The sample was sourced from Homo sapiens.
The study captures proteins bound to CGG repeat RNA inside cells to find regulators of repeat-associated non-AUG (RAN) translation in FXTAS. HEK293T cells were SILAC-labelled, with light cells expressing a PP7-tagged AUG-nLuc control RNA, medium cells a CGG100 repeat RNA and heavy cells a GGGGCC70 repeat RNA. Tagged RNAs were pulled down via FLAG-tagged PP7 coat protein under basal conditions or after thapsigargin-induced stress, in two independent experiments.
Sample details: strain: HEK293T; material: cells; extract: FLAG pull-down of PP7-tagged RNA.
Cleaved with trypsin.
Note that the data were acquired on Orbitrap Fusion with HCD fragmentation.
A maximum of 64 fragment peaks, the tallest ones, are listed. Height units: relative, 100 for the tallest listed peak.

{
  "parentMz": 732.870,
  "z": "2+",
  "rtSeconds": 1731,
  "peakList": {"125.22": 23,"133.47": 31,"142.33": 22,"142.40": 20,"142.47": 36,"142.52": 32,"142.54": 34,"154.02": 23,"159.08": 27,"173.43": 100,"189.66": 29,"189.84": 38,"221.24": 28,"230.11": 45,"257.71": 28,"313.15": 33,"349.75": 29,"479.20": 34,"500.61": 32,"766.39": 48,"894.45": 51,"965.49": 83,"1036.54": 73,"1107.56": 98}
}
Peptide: SAAQAAAQTNSNAAGK(+4)
Confidence: 0.90
Close rivals: none
Molecular formula: C57H93[2H]4N21O24 | Theoretical neutral mass: 1463.7266 Da | Explained intensity: 43% | Bonds covered: 7 of 15 | Precursor neutral mass: 1463.725 Da
Assignments:
ion	m/z
b2+	159.08
b3+	230.11
y8+	766.39
y9+	894.45
y10+	965.49
y11+	1036.54
y12+	1107.56